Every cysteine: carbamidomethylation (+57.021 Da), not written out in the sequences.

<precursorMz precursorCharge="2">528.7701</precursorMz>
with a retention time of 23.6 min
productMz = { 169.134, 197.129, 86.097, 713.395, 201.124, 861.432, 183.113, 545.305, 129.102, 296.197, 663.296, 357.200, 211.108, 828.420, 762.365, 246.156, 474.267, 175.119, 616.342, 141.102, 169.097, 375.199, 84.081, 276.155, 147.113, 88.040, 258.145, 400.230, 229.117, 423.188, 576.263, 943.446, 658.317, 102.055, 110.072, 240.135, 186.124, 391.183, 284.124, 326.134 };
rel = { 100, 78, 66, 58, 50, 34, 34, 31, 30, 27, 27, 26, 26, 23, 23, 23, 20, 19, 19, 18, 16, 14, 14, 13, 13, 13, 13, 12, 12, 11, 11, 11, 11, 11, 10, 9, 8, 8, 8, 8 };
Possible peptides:
- EVDPAAVEAR | very strong, 99%
Molecular formula: C44H73N13O17
Calculated mass: 1055.5247 Da
Error: +0.9 ppm
From protein: PD-(D/E)XK endonuclease-like domain-containing protein (MXAN_1978, Q1DAW0)
Taxon: Myxococcus xanthus
Residues the ladder does not order: E1-V2
What each peak is: 175.119 is y1 +R | 246.156 is y2 +A | 375.199 is y3 +E | 474.267 is y4 +V | 545.305 is y5 +A | 616.342 is y6 +A | 713.395 is y7 +P | 357.200 is y7^2 | 828.420 is y8 +D | 229.117 is b2 +EV | 211.108 is b2-H2O | 326.134 is b3-H2O | 423.188 is b4-H2O | 102.055 is a1 | 201.124 is a2 | 240.135 is internal-PAA | 284.124 is internal-DPA | 88.040 is immonium D

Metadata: This sample is of Myxococcus xanthus DK 1622 origin. Experimental condition: strain: DK1622 derivative. Enzymatic digestion was performed using trypsin. Note that the instrument was Q Exactive.